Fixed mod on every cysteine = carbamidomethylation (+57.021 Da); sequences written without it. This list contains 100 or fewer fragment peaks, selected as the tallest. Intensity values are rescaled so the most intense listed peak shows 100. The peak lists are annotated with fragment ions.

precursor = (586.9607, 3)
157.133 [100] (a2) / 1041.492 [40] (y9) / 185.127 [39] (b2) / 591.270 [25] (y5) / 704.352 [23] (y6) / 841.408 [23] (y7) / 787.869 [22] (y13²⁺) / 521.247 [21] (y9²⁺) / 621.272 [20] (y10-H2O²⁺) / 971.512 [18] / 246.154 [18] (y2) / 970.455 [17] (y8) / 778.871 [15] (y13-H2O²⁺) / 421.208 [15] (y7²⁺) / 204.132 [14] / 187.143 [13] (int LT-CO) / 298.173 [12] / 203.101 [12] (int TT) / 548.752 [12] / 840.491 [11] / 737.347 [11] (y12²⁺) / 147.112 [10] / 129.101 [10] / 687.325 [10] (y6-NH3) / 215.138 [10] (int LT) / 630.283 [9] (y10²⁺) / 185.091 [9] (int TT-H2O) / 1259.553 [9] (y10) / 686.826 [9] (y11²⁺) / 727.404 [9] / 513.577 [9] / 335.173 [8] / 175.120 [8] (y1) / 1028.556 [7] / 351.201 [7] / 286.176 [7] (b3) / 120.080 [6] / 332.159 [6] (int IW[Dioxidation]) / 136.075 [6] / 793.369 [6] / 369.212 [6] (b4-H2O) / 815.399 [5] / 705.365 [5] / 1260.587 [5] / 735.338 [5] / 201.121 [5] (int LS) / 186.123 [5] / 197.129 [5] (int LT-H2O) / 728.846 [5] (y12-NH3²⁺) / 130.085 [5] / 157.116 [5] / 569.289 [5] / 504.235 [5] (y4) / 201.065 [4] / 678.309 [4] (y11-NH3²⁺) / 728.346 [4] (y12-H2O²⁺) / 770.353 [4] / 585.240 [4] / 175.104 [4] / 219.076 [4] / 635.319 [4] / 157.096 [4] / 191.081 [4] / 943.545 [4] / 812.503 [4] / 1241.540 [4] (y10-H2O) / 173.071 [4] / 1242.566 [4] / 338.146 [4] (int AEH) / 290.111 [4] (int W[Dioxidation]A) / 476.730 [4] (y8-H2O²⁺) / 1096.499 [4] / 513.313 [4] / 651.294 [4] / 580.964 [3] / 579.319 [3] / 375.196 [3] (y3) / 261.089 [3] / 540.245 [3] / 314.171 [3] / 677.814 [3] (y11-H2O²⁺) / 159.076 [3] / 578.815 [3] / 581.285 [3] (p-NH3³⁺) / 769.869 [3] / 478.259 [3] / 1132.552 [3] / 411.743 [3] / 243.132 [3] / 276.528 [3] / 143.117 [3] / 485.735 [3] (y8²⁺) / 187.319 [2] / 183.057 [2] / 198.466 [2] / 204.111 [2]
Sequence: ALTTIW[Dioxidation]AEHLSEEAR
ID confidence: strong
Calculated mass: 1757.8584 Da; Error: +1.0 ppm; Explained intensity: 65%; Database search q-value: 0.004; Source protein: Large ribosomal subunit protein uL3 (rpl-3, P50880); Position in protein: 101-115; Organism: Caenorhabditis elegans; Precursor neutral mass: 1757.860 Da; Stretches of unproven order: A1-L2

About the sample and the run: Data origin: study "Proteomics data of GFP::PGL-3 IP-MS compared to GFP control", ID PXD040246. Sample from Caenorhabditis elegans. Experimental condition: material: embryos; treatment: heat stress (26 °C); extract: GFP-Trap immunoprecipitation. The digesting enzyme was trypsin. Fragment spectra were generated by HCD and measured on Orbitrap Exploris 480.